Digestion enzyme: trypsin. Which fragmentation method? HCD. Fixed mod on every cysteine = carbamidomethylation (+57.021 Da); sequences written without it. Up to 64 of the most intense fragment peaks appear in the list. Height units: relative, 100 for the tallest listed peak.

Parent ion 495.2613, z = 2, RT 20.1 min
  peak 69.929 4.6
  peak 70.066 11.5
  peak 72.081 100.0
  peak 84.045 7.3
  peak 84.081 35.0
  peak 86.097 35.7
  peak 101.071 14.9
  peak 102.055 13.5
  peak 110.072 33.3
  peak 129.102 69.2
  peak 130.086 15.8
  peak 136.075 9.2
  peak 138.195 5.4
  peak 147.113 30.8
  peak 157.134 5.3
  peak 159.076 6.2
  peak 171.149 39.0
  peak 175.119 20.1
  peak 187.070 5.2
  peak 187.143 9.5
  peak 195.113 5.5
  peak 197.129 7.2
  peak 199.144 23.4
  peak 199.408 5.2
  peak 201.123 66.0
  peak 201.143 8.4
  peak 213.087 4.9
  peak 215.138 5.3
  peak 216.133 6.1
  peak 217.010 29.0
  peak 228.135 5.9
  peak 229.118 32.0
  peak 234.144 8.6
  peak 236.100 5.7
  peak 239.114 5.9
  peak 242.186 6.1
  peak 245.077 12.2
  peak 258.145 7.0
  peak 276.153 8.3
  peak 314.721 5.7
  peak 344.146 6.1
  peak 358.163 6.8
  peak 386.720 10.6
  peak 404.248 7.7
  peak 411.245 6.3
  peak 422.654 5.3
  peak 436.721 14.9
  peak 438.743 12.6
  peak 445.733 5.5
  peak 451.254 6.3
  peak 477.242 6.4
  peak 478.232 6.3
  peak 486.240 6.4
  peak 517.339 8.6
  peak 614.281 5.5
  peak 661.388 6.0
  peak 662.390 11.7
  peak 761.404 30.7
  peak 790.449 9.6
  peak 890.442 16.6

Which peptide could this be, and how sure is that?
  VEDELKEK - secure

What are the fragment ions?
72.08 is imm(V); 129.10 is y1-18; 201.12 is a2; 86.10 is imm(L/I); 84.08 is imm(K-17); 229.12 is b2; 147.11 is y1; 761.40 is y6; 890.44 is y7; 130.09 is y1-17; 436.72 is y7-18^2+; 102.06 is imm(E); 245.08 is internal-ED; 517.34 is y4; 276.15 is y2; 404.25 is y3; 84.05 is imm(E-18); 258.15 is y2-18; 358.16 is internal-DEL; 242.19 is internal-LK; 344.15 is b3; 445.73 is y7^2+

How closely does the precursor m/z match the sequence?
Against the calculated m/z of 495.2611, the error is +0.4 ppm.